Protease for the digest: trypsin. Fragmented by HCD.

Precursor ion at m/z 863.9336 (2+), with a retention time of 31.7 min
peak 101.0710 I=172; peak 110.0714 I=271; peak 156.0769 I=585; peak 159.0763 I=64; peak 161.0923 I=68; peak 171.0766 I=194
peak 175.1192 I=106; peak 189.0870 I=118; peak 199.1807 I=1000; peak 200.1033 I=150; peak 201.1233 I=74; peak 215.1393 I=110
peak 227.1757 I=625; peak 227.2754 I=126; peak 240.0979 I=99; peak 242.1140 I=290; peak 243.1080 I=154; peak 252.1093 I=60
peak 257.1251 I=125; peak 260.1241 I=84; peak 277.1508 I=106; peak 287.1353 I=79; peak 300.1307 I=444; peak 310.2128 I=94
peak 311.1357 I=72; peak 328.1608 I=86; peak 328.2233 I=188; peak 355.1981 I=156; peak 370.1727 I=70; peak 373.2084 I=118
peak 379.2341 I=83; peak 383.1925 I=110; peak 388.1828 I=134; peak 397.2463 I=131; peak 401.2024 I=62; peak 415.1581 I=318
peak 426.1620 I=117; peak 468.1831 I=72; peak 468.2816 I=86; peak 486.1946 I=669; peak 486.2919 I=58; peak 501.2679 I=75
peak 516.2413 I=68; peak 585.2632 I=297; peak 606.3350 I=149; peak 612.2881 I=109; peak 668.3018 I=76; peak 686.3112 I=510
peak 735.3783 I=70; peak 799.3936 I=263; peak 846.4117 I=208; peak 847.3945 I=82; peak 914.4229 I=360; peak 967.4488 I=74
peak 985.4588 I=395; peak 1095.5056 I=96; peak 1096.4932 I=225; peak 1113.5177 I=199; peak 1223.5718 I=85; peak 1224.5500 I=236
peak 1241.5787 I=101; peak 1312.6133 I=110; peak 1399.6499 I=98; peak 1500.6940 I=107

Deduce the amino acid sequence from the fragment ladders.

Charge 2+ and m/z 863.9336 put the neutral mass of the precursor at 1725.853 Da.

Reading the y ions from the C-terminus, with water plus a proton (19.018) as the start:
y1 156.0769: +137.0591 = H
y2 243.1080: +87.0311 = S
y3 300.1307: +57.0227 = G
y4 415.1581: +115.0274 = D
y5 486.1946: +71.0365 = A
y6 585.2632: +99.0686 = V
y7 686.3112: +101.0480 = T
y8 799.3936: +113.0824 = L/I
y9 914.4229: +115.0293 = D
y10 985.4588: +71.0359 = A
y11 1113.5177: +128.0589 = Q
y12 1241.5787: +128.0610 = Q
y13 1312.6133: +71.0346 = A
y14 1399.6499: +87.0366 = S
y15 1500.6940: +101.0441 = T
Step from the last y ion to MH+: 226.17 = a gap consistent with L/I + L/I

b ions, from the N-terminus, starting at a proton (1.007):
b2 227.1757: +226.1684 = a gap consistent with L/I + L/I
b3 328.2233: +101.0476 = T
b5 486.2919: +158.0686 = maybe A + S, or G + T; order not shown

So far the sequence reads {226.1684}TSAQQADLTVADGSH, with masses in place of the unread parts. Any L could be I.

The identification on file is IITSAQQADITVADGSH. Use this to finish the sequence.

The gap of 226.1684 is II, calculated 226.168.
Whole peptide: calculated 1725.853 Da, measured 1725.853.

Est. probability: 99%
Peak labels: a2 199.1807, y5 486.1946, b2 227.1757, y1 156.0769, y7 686.3112, y3 300.1307, y10 985.4588, y9 914.4229, y4 415.1581, y6 585.2632, internal TSA-H2O 242.1140, imm. H 110.0714, y8 799.3936, y12-NH3 1224.5500, y11-NH3 1096.4932, y11 1113.5177, internal TS-H2O 171.0766, b3 328.2233, imm. Q 101.0710, y2 243.1080, internal AQ 200.1033, internal TSAQ 388.1828, b4-H2O 397.2463, internal QQ 257.1251, internal TS 189.0870, internal ITSA 373.2084, internal IT 215.1393, y13 1312.6133, y12-H2O^2+ 612.2881, y15 1500.6940, y12 1241.5787, y14 1399.6499, y11-H2O 1095.5056, b3-H2O 310.2128, b5-H2O 468.2816, internal AQQ 328.1608, y12-H2O 1223.5718, internal TSA 260.1241, internal SAQ 287.1353, y7-H2O 668.3018, internal TV 201.1233, y10-H2O 967.4488, y5-H2O 468.1831, internal TS-CO 161.0923, internal SA 159.0763, internal ADIT 401.2024, b5 486.2919